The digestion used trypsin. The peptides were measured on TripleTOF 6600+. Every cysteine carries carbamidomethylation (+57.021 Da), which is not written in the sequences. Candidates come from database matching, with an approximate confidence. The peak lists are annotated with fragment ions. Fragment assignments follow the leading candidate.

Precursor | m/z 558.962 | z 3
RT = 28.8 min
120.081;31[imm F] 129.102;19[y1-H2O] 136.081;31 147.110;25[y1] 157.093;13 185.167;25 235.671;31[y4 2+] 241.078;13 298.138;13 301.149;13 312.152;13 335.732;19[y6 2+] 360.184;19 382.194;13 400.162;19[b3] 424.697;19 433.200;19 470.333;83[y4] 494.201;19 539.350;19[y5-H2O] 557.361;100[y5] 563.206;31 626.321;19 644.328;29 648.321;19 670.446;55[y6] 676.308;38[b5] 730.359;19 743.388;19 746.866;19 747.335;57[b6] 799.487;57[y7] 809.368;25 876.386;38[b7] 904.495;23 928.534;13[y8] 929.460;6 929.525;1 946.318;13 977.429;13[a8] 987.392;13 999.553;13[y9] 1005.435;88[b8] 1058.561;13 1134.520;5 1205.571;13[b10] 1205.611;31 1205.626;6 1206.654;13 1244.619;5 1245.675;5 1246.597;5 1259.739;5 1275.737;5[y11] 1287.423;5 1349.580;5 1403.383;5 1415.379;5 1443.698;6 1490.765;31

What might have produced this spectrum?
{"FDHYLAEELSPLIK": 0.99}

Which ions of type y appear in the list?
y1, y4, y5, y6, y7, y8, y9 and y11.